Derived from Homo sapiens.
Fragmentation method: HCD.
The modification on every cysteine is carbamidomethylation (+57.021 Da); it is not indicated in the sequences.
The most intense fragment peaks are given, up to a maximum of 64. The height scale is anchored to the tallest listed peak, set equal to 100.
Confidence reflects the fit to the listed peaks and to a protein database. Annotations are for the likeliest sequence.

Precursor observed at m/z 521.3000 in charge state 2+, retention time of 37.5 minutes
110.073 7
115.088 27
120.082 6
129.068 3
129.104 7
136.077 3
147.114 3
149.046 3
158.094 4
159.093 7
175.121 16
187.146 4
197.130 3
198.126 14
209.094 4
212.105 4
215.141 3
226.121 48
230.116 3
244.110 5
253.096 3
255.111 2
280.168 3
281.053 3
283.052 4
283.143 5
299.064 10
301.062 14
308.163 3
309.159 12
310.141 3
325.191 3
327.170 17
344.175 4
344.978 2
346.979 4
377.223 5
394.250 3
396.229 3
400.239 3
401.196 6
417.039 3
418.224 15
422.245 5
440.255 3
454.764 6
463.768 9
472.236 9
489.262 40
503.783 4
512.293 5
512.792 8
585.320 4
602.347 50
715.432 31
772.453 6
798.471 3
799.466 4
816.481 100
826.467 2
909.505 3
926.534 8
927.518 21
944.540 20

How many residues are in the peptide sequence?
Its length is 9 residues.

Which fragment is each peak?
175.121 y1
418.224 y3
489.262 y4
602.347 y5
715.432 y6
816.481 y7
944.540 y8
226.121 b2
327.170 b3
440.255 b4
158.094 y1-17
344.175 y2-17
401.196 y3-17
472.236 y4-17
585.320 y5-17
798.471 y7-18
926.534 y8-18
927.518 y8-17
463.768 y8-18^2
209.094 b2-17
309.159 b3-18
310.141 b3-17
422.245 b4-18
198.126 a2
512.293 precursor-18^2
512.792 precursor-17^2
129.068 internal-AG
187.146 internal-TI-28
197.130 internal-TI-18
212.105 internal-QT-18
215.141 internal-TI
230.116 internal-QT
244.110 internal-GW
159.093 Imm-W

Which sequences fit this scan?
1. PQTIIAGWR | confident, 99%

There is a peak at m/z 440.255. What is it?
The annotation at m/z 440.255 is b4, which stands for the first 4 residues (PQTI), charge 1+.